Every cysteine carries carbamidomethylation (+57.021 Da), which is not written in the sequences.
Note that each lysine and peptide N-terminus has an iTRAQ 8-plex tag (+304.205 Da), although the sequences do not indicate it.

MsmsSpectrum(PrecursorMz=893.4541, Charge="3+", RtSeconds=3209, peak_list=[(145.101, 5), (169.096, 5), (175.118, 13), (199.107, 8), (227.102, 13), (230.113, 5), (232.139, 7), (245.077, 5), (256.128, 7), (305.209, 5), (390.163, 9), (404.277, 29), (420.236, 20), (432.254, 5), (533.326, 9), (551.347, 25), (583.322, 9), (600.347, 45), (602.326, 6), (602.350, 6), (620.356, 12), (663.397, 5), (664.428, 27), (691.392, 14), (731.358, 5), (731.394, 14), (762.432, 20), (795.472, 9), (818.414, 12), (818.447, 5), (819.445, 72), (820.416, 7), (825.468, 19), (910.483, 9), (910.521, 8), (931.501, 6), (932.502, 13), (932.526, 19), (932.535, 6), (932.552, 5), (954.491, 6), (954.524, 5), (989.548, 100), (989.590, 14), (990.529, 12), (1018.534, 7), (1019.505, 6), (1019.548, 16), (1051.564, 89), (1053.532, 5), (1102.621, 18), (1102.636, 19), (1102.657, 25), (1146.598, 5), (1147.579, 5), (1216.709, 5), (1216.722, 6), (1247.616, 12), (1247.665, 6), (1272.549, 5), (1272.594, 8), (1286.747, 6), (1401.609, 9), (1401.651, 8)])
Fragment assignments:
* 175.118 = y1 +R
* 825.468 = y6
* 954.491 = y7 +E
* 1051.564 = y8 +P
* 404.277 = b1 +V
* 551.347 = b2 +F
* 664.428 = b3 +I
* 795.472 = b4 +M
* 1272.594 = b8
* 1401.651 = b9 +E
* 390.163 = internal PEY
* 305.209 = cleaved tag
Best candidate: VFIMDSCDELIPEYLNFIR - 0.99
PTMs: only the fixed ones
Elemental formula: C115[13C]7H188N27[15N]O35S2
Calculated monoisotopic mass: 2677.3439 Da
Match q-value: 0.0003
Taxon: Felis catus

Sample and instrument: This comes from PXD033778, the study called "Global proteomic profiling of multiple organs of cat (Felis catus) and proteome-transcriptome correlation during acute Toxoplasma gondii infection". The biological material was derived from Felis catus. The sample: time: 7 days post-infection. Proteolysis: trypsin. The mass spectrometer used for acquisition was TripleTOF 5600.